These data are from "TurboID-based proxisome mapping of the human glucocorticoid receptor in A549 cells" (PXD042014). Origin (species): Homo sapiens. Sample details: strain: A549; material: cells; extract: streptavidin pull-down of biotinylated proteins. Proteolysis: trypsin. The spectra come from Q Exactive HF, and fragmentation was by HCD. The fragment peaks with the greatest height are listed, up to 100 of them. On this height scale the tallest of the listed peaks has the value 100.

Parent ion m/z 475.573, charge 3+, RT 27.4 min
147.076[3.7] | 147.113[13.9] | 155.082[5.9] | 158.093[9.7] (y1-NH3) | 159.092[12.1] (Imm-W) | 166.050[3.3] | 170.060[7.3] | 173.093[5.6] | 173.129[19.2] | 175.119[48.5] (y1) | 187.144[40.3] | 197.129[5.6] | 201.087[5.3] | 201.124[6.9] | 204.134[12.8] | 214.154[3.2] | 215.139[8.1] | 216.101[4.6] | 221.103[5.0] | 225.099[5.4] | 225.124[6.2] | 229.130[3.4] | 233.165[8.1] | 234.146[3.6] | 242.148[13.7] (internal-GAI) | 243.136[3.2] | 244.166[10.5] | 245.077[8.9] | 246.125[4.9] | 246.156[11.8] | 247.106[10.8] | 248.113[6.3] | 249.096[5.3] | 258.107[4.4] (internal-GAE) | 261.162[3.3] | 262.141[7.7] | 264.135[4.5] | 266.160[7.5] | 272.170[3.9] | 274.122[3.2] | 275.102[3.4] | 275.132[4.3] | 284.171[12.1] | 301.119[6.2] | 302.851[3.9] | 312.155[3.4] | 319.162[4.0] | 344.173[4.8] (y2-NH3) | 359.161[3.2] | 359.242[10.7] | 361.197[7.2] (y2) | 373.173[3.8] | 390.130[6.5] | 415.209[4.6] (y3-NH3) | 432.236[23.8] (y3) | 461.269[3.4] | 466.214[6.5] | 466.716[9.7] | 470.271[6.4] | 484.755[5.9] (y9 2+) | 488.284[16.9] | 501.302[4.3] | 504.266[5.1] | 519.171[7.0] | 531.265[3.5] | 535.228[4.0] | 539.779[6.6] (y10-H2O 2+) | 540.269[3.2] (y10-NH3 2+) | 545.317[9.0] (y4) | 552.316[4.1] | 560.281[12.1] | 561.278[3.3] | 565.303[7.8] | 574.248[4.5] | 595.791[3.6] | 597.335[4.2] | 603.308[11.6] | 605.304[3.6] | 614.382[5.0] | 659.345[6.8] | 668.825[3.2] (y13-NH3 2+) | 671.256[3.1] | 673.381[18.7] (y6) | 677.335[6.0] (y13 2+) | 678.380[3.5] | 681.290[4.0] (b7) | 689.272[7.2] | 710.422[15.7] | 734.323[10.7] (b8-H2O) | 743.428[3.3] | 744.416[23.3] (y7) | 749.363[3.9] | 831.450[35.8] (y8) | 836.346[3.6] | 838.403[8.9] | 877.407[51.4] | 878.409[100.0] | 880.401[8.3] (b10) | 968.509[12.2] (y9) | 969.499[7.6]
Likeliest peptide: AGAEQHSAGAIAWR, near certain, 99%
Modifications: none | Calculated monoisotopic mass: 1423.6957 Da | Matched intensity: 29% | Bonds covered: 9 of 13 | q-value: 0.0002 | Protein match: Signal-induced proliferation-associated 1-like protein 3 (SIPA1L3, O60292) | Protein positions: 861-874 | Neutral mass: 1423.697 Da | Order taken from the database: G2-Q5, G9-A10